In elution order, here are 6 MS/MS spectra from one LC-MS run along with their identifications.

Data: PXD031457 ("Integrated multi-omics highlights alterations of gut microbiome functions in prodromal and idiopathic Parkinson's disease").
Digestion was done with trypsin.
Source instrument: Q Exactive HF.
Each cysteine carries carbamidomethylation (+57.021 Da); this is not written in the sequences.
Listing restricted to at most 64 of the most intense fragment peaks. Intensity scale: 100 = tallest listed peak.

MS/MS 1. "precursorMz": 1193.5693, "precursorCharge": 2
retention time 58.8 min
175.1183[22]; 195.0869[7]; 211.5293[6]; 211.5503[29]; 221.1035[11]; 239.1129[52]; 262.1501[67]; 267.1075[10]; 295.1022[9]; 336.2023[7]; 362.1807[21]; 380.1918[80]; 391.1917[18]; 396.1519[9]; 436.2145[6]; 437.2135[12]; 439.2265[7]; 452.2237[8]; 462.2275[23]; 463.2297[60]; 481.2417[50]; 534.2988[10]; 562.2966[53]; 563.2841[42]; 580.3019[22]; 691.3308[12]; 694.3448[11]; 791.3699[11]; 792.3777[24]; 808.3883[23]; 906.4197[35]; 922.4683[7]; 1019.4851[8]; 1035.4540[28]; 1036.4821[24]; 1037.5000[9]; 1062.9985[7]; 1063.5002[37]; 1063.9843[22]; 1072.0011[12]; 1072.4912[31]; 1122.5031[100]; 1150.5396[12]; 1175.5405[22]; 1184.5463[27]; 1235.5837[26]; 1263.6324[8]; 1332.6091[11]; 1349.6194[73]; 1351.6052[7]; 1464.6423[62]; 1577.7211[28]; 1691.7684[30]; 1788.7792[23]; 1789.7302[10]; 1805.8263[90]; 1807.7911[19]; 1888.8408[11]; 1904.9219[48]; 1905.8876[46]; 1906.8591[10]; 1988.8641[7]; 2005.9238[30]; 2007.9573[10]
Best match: LEHTVNNLDNISENTQTAESR as its M+1 isotope
Match probability: 99%
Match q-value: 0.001 | Precursor neutral mass: 2385.124 Da (M+1 peak)
Interpreted peaks: [(175.1183, "y1"), (262.1501, "y2"), (391.1917, "y3"), (462.2275, "y4"), (563.2841, "y5"), (691.3308, "y6"), (792.3777, "y7"), (906.4197, "y8"), (1035.4540, "y9"), (1122.5031, "y10"), (1235.5837, "y11"), (1349.6194, "y12"), (1464.6423, "y13"), (1577.7211, "y14"), (1691.7684, "y15"), (1805.8263, "y16"), (1904.9219, "y17"), (2005.9238, "y18"), (1072.0011, "y19++"), (380.1918, "b3"), (481.2417, "b4"), (580.3019, "b5"), (694.3448, "b6"), (808.3883, "b7"), (1036.4821, "b9"), (1150.5396, "b10"), (1263.6324, "b11"), (1788.7792, "y16-NH3"), (1988.8641, "y18-NH3"), (1062.9985, "y19-H2O++"), (1063.5002, "y19-NH3++"), (362.1807, "b3-H2O"), (463.2297, "b4-H2O"), (562.2966, "b5-H2O"), (791.3699, "b7-NH3"), (1019.4851, "b9-NH3"), (1905.8876, "b17-H2O"), (1906.8591, "b17-NH3"), (1184.5463, "precursor-NH3++"), (221.1035, "int HT-H2O"), (239.1129, "int HT"), (267.1075, "int EH"), (452.2237, "int HTVN"), (1037.5000, "b9 isotope"), (1063.9843, "y19-NH3++ isotope"), (1072.4912, "y19++ isotope")]

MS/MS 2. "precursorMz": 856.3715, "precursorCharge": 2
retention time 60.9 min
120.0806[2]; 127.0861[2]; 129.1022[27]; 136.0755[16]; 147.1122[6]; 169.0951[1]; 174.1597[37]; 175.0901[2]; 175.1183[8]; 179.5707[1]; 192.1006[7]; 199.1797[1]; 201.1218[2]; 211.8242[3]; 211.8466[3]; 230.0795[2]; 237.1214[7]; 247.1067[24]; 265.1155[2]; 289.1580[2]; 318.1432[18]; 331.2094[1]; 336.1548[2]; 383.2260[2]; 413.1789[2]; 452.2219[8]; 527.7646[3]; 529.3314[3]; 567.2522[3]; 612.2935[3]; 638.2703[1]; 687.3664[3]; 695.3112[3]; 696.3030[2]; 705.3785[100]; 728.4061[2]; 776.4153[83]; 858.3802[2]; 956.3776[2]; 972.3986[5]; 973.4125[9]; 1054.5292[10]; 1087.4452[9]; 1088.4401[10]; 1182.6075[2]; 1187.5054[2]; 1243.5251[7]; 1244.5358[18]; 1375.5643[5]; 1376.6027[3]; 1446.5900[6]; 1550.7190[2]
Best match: YTAMGVDN[+0.9840]YQDYNR as its M+1 isotope
Match probability: 85%
Precursor neutral mass: 1710.728 Da (M+1 peak)
Interpreted peaks: [(175.1183, "y1"), (289.1580, "y2"), (452.2219, "y3"), (567.2522, "y4"), (695.3112, "y5"), (858.3802, "y6"), (973.4125, "y7"), (1088.4401, "y8"), (1187.5054, "y9"), (1244.5358, "y10"), (1375.5643, "y11"), (1446.5900, "y12"), (265.1155, "b2"), (336.1548, "b3"), (956.3776, "y7-NH3"), (247.1067, "b2-H2O"), (318.1432, "b3-H2O"), (237.1214, "a2"), (136.0755, "immonium Y"), (696.3030, "y5 isotope")]

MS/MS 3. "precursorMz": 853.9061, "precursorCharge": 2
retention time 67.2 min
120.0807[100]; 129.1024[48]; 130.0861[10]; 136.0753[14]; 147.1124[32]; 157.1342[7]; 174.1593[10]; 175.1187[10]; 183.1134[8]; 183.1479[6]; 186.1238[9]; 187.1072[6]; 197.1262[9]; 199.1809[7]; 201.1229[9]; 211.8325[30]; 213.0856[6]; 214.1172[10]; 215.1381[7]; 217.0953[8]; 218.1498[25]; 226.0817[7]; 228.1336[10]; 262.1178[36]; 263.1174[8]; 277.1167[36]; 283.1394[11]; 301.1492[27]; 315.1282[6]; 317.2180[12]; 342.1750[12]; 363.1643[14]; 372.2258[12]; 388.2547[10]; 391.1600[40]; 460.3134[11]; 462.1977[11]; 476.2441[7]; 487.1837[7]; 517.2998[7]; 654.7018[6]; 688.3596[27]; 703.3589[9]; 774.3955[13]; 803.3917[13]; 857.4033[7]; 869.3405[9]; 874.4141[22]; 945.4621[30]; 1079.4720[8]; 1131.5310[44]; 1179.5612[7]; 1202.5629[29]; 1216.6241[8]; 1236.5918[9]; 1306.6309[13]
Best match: GGFEIAGEAADGNEAVAK as its M+1 isotope
Match probability: 99%
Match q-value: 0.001 | Precursor neutral mass: 1705.798 Da (M+1 peak)
Interpreted peaks: [(147.1124, "y1"), (218.1498, "y2"), (317.2180, "y3"), (388.2547, "y4"), (517.2998, "y5"), (688.3596, "y7"), (803.3917, "y8"), (945.4621, "y10"), (1131.5310, "y12"), (1202.5629, "y13"), (262.1178, "b3"), (391.1600, "b4"), (129.1024, "y1-H2O"), (130.0861, "y1-NH3"), (201.1229, "y2-NH3"), (857.4033, "y9-NH3"), (363.1643, "a4"), (277.1167, "int FE"), (315.1282, "int NEA"), (120.0807, "immonium F"), (263.1174, "b3 isotope")]

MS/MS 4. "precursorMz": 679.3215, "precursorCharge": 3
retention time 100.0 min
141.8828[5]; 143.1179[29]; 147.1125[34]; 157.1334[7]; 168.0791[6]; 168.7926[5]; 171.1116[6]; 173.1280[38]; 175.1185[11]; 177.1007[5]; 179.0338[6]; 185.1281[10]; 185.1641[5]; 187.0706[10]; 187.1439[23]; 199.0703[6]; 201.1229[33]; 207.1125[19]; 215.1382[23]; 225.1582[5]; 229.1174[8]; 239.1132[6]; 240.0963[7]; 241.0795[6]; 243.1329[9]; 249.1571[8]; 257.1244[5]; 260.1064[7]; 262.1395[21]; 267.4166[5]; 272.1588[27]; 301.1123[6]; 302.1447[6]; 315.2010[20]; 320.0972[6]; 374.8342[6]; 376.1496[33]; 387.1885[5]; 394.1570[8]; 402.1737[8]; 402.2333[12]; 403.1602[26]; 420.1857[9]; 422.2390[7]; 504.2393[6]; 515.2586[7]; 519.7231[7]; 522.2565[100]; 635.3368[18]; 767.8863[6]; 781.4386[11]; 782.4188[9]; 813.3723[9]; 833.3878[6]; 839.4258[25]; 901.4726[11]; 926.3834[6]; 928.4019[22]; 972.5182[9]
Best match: QQYIGGGEESFGFLPYDK as its M+1 isotope
Match probability: 99%
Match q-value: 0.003 | Precursor neutral mass: 2034.943 Da (M+1 peak)
Interpreted peaks: [(147.1125, "y1"), (262.1395, "y2"), (522.2565, "y4"), (635.3368, "y5"), (782.4188, "y6"), (839.4258, "y7"), (257.1244, "b2"), (420.1857, "b3"), (833.3878, "b8"), (504.2393, "y4-H2O"), (239.1132, "b2-H2O"), (240.0963, "b2-NH3"), (402.1737, "b3-H2O"), (403.1602, "b3-NH3"), (515.2586, "b4-H2O"), (301.1123, "int GGGE"), (376.1496, "int PYD")]

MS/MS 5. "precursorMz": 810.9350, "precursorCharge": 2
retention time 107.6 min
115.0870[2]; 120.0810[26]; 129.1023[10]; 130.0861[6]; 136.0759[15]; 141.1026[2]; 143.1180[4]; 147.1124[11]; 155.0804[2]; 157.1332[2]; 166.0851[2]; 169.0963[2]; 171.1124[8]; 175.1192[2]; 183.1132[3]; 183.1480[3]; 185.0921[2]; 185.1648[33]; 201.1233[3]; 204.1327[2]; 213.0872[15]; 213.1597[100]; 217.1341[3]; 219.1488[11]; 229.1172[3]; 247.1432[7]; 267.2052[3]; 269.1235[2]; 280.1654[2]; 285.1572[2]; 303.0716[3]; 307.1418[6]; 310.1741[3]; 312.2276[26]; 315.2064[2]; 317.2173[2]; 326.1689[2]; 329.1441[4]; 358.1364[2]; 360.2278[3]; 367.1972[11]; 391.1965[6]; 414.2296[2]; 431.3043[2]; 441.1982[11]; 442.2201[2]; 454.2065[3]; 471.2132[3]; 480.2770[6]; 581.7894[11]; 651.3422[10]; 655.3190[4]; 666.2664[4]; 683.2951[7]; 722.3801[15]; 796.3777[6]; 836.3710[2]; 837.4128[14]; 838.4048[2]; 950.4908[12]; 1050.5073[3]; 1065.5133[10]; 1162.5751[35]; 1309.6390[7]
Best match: VLVFPDLDAGNIGYK
Match probability: 99%
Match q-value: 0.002 | Precursor neutral mass: 1619.855 Da
Interpreted peaks: [(147.1124, "y1"), (310.1741, "y2"), (367.1972, "y3"), (480.2770, "y4"), (651.3422, "y6"), (722.3801, "y7"), (837.4128, "y8"), (950.4908, "y9"), (1065.5133, "y10"), (1162.5751, "y11"), (581.7894, "y11++"), (1309.6390, "y12"), (655.3190, "y12++"), (213.1597, "b2"), (312.2276, "b3"), (129.1023, "y1-H2O"), (130.0861, "y1-NH3"), (185.1648, "a2"), (143.1180, "int IG-CO"), (171.1124, "int IG"), (185.0921, "int PD-CO"), (201.1233, "int DL-CO"), (213.0872, "int PD"), (219.1488, "int VF-CO"), (229.1172, "int DL"), (247.1432, "int VF"), (285.1572, "int GNI"), (326.1689, "int PDL"), (358.1364, "int DAGN"), (360.2278, "int LVF"), (441.1982, "int PDLD"), (120.0810, "immonium F"), (136.0759, "immonium Y"), (838.4048, "y8 isotope")]

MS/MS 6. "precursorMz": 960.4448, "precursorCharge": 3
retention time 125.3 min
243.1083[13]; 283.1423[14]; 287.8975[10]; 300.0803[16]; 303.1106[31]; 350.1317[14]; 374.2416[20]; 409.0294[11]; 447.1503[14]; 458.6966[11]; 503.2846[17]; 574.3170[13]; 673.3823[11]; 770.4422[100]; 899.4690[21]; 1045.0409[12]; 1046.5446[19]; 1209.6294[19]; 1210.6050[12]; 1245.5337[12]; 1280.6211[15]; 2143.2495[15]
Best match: DDSFASDFLGGQNPFAYFEPVAENIK as its M+1 isotope
Match probability: 90%
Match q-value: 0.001 | Precursor neutral mass: 2878.313 Da (M+1 peak)
Interpreted peaks: [(374.2416, "y3"), (503.2846, "y4"), (574.3170, "y5"), (673.3823, "y6"), (770.4422, "y7"), (899.4690, "y8"), (1046.5446, "y9"), (1209.6294, "y10"), (1280.6211, "y11"), (300.0803, "b3-H2O"), (447.1503, "b4-H2O"), (243.1083, "int QN"), (350.1317, "int DSF")]